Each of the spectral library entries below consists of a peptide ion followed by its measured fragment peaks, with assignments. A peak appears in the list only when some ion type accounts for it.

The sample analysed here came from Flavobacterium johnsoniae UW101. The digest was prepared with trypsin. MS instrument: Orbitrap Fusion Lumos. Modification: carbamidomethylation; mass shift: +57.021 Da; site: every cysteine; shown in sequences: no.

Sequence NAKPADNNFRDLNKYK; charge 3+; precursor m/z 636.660
[
- 158.09 = 111 a2
- 186.09 = 65 b2
- 200.14 = 88 int. AK
- 292.16 = 33 y2-H2O
- 296.17 = 25 b3-H2O
- 297.15 = 63 b3-NH3
- 310.17 = 182 y2
- 574.97 = 79 y14 3+
- 580.27 = 46 b6-NH3
- 630.99 = 41 precursor-NH3 3+
- 631.32 = 69 precursor-NH3 3+ 13C
- 656.34 = 119 y10 2+
- 665.40 = 36 y5
- 711.35 = 56 b7
- 713.86 = 48 y11 2+
- 749.37 = 41 y12 2+
- 749.87 = 52 y12 2+ 13C
- 788.90 = 38 y13-H2O 2+
- 789.39 = 171 y13-NH3 2+
- 797.90 = 999 y13 2+
- 861.95 = 79 y14 2+
]
Match confidence: 99%